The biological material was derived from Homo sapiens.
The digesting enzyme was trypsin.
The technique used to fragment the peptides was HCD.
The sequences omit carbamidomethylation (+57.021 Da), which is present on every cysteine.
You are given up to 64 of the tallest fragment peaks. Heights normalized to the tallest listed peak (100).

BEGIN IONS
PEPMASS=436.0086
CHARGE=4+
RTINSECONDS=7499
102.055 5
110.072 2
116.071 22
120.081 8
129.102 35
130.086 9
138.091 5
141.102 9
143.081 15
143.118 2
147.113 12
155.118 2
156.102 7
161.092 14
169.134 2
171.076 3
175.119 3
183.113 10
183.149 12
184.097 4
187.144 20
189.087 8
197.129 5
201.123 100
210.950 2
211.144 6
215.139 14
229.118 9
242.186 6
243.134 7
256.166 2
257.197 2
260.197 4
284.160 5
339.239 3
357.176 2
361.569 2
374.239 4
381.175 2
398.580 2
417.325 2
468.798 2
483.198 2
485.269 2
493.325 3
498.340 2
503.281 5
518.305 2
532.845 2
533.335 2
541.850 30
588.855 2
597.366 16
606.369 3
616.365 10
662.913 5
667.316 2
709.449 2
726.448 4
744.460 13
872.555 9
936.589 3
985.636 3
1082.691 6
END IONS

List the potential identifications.
DLSTIEPLKKLENLK
Posterior probability: 99%

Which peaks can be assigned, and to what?
102.055 Imm-E; 129.102 y1-H2O; 130.086 y1-NH3; 147.113 y1; 161.092 internal ST-CO; 171.076 internal ST-H2O; 183.149 internal PL-CO; 187.144 internal TI-CO; 189.087 internal ST; 197.129 internal TI-H2O; 201.123 a2; 211.144 internal PL; 215.139 internal TI; 229.118 b2; 242.186 y2-H2O; 243.134 internal IE; 257.197 internal KK; 260.197 y2; 339.239 internal PLK; 357.176 internal LEN; 361.569 y9 3+; 374.239 y3; 485.269 y4-H2O; 493.325 y8 2+; 503.281 y4; 532.845 y9-H2O 2+; 533.335 y9-NH3 2+; 541.850 y9 2+; 597.366 y10-H2O 2+; 606.369 y10 2+; 616.365 y5; 662.913 y11 2+; 726.448 y6-H2O; 744.460 y6; 872.555 y7; 985.636 y8; 1082.691 y9

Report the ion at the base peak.
m/z 201.123 is identified as a2, representing the first 2 residues (DL), charge 1+, minus CO.

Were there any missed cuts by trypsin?
2, after K9 and K10.

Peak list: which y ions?
y1, y2, y3, y4, y5, y6, y7, y8, y9, y10 and y11.

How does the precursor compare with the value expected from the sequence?
Error +1.1 ppm vs. calculated m/z 436.0081.